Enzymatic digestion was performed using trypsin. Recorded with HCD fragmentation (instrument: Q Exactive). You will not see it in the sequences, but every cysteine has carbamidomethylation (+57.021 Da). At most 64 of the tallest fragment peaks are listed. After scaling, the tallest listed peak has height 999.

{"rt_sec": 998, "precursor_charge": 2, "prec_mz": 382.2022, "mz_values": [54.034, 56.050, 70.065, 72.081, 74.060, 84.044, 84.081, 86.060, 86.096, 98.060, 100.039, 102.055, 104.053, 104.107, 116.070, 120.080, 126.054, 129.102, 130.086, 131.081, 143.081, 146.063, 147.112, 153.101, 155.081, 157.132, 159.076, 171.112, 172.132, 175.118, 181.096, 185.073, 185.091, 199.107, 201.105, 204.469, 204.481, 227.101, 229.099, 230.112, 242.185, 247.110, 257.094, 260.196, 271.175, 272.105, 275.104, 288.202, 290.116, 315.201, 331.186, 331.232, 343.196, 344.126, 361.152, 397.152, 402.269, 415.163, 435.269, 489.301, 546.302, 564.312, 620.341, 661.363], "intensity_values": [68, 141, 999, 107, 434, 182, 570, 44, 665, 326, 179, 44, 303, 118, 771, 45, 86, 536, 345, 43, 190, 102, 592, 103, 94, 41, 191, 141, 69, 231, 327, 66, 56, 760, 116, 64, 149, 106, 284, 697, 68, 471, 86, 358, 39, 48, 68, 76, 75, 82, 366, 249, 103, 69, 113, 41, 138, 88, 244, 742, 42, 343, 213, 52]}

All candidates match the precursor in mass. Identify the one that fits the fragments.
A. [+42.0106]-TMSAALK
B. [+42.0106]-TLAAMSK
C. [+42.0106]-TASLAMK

The answer is [+42.0106]-TMSAALK, option A. b and y ions with a match: 7 for A, 2 for B and 2 for C.

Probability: 0.90
What each peak is: imm(T) (74.060), imm(K-NH3) (84.081), imm(L/I) (86.096), imm(M) (104.053), a1 (116.070), y1-H2O (129.102), y1-NH3 (130.086), y1 (147.112), int(SAA) (230.112), y2-H2O (242.185), a2 (247.110), b2-H2O (257.094), y2 (260.196), int(MSA-H2O) (272.105), b2 (275.104), int(MSA) (290.116), y3 (331.232), int(SAAL) (343.196), b3-H2O (344.126), int(MSAA) (361.152), y4 (402.269), b4-H2O (415.163), y5 (489.301), y6 (620.341)